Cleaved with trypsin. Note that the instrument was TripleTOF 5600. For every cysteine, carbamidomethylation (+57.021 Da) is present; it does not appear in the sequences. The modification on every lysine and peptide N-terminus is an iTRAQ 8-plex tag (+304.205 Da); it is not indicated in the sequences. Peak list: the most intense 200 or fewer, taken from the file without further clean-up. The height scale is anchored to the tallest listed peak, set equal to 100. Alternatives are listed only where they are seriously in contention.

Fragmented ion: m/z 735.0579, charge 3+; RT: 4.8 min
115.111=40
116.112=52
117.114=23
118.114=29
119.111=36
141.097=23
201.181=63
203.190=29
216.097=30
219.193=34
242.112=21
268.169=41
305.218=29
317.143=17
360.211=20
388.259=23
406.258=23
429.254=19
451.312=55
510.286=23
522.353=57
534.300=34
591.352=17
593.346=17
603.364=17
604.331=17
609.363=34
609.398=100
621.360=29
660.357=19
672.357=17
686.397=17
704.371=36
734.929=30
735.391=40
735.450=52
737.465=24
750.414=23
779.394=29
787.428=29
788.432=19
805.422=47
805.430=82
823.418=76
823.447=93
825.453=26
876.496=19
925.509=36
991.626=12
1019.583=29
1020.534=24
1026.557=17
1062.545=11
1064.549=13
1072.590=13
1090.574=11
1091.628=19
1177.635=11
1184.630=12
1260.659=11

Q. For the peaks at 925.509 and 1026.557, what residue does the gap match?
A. The difference is 101.048, which corresponds to threonine (T), residue mass 101.048.

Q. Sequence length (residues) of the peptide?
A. Peptide length = 16 residues.

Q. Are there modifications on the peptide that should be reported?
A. No.

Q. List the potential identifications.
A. TQSTTPVASTTSQSAK
Assignment confidence: 99%
Not ruled out: none

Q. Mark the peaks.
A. y3 at 609.40, b5 at 823.45, b5-H2O at 805.43, y2 at 522.35, y1 at 451.31, reporter ion at 116.11, reporter ion at 115.11, b4-H2O at 704.37, reporter ion at 119.11, y6 at 925.51, reporter ion at 118.11, b3 at 621.36, b7 at 1019.58, reporter ion at 117.11, b1 at 406.26, b3-NH3 at 604.33, int QST at 317.14, a3 at 593.35, y7 at 1026.56, b8-H2O at 1072.59, y9 at 1184.63, b9 at 1177.64, b10-H2O at 1260.66

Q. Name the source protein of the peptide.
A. Arf-GAP domain-containing protein (Ahy_B08g092826, A0A444Y4L8), residues 459 to 474.

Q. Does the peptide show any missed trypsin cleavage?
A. No missed sites.

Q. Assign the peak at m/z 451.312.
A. The peak at m/z 451.312 is y1: the last residue (K), charge 1+.

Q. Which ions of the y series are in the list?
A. y1, y2, y3, y6, y7 and y9.